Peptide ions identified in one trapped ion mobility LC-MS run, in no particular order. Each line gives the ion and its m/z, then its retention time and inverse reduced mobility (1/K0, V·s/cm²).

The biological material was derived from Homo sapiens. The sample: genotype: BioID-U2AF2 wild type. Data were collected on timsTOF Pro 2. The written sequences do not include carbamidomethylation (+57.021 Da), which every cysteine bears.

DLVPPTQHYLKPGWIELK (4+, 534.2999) RT 76.1 min; 1/K0 = 0.842
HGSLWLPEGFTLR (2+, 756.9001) RT 79.9 min; 1/K0 = 1.036
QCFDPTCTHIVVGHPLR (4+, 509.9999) RT 56.9 min; 1/K0 = 0.877
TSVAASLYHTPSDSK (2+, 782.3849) RT 41.0 min; 1/K0 = 1.094
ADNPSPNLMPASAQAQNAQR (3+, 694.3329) RT 50.3 min; 1/K0 = 1.016
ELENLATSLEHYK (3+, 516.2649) RT 64.0 min; 1/K0 = 0.853
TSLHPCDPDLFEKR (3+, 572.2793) RT 48.1 min; 1/K0 = 0.892
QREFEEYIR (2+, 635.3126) RT 43.7 min; 1/K0 = 0.981
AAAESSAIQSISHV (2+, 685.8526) RT 57.3 min; 1/K0 = 1.015
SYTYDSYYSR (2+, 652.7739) RT 44.5 min; 1/K0 = 0.992
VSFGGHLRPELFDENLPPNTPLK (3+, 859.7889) RT 76.6 min; 1/K0 = 1.013
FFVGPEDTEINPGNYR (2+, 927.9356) RT 73.5 min; 1/K0 = 1.143
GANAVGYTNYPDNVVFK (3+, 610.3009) RT 66.6 min; 1/K0 = 0.887
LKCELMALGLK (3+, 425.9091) RT 62.3 min; 1/K0 = 0.798
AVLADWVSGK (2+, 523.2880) RT 62.5 min; 1/K0 = 0.884
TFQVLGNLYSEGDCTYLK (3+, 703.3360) RT 83.4 min; 1/K0 = 0.956
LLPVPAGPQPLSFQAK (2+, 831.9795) RT 78.6 min; 1/K0 = 1.135
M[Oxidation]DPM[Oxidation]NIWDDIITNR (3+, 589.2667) RT 84.7 min; 1/K0 = 0.838
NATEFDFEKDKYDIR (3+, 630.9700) RT 55.9 min; 1/K0 = 0.925
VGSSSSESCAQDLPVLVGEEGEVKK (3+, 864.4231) RT 61.9 min; 1/K0 = 1.099
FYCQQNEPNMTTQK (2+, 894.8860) RT 40.2 min; 1/K0 = 1.099
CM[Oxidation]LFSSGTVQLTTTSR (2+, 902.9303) RT 65.3 min; 1/K0 = 1.126
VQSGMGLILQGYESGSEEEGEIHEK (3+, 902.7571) RT 72.2 min; 1/K0 = 1.121
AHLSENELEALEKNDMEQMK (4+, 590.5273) RT 61.6 min; 1/K0 = 0.880
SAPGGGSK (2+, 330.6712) RT 7.5 min; 1/K0 = 0.690
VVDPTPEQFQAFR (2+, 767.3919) RT 66.1 min; 1/K0 = 1.041
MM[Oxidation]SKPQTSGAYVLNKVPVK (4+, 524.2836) RT 48.1 min; 1/K0 = 0.927
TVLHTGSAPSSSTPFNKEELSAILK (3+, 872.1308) RT 70.1 min; 1/K0 = 1.044
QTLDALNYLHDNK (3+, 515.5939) RT 59.9 min; 1/K0 = 0.873
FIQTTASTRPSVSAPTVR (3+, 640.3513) RT 50.4 min; 1/K0 = 0.911
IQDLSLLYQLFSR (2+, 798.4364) RT 102.2 min; 1/K0 = 1.063
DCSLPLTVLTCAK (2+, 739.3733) RT 79.7 min; 1/K0 = 1.037
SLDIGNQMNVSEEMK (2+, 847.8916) RT 63.7 min; 1/K0 = 1.075
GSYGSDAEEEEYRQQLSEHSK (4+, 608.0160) RT 42.4 min; 1/K0 = 0.878
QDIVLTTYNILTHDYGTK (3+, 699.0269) RT 88.2 min; 1/K0 = 0.965
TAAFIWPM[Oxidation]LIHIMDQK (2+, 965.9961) RT 96.1 min; 1/K0 = 1.260
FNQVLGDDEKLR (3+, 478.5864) RT 47.4 min; 1/K0 = 0.817
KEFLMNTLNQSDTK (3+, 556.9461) RT 51.4 min; 1/K0 = 0.851
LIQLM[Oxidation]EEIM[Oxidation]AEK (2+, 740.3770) RT 61.4 min; 1/K0 = 1.073
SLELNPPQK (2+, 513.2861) RT 58.4 min; 1/K0 = 0.858
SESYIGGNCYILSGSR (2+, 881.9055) RT 62.1 min; 1/K0 = 1.110
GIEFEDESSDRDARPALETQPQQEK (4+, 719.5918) RT 51.7 min; 1/K0 = 0.983
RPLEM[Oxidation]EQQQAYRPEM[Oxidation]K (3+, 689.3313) RT 27.2 min; 1/K0 = 0.922
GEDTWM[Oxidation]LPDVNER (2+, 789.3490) RT 66.3 min; 1/K0 = 1.028
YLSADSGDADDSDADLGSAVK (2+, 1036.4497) RT 56.6 min; 1/K0 = 1.204
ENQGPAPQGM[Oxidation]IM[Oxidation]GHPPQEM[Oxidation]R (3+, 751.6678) RT 33.1 min; 1/K0 = 0.921
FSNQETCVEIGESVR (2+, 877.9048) RT 55.6 min; 1/K0 = 1.097
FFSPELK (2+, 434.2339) RT 56.4 min; 1/K0 = 0.824
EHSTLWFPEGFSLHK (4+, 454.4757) RT 73.6 min; 1/K0 = 0.801
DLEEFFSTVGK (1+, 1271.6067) RT 84.9 min; 1/K0 = 1.422